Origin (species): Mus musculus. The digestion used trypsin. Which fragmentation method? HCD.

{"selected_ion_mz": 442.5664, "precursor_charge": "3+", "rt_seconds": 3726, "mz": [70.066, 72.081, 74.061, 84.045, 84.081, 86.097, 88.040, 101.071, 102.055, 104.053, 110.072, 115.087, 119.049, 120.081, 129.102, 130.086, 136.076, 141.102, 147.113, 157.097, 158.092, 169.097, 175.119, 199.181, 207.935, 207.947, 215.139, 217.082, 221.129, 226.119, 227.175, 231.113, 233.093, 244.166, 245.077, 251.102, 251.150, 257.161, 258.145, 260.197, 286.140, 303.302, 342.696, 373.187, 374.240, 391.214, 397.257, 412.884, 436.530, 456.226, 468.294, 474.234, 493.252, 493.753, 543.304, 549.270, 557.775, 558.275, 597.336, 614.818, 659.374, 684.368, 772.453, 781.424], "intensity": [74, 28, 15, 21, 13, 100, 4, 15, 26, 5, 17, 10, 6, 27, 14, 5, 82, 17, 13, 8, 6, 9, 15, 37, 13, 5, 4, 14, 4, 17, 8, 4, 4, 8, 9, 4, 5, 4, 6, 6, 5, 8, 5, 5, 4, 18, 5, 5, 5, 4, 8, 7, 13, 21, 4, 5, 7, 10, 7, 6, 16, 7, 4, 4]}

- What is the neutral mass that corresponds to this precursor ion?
  In daltons, 1324.677, from (m/z − 1.00728) × 3.

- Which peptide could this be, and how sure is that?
  APQFTPSEAHLK, probability 99%

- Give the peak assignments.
  P immonium (70.066) | y1++ (74.061) | E-H2O immonium (84.045) | K-NH3 immonium (84.081) | L/I immonium (86.097) | Q immonium (101.071) | E immonium (102.055) | H immonium (110.072) | F immonium (120.081) | y1-H2O (129.102) | y1-NH3 (130.086) | a2 (141.102) | y1 (147.113) | b2 (169.097) | y2 (260.197) | int(TPS) (286.140) | int(PQF) (373.187) | y7++ (391.214) | y3 (397.257) | y4 (468.294) | int(PQFT) (474.234) | y5 (597.336) | y6 (684.368) | y7 (781.424)

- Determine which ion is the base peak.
  The signal at m/z 86.097 corresponds to L/I immonium, namely the immonium ion of leucine or isoleucine.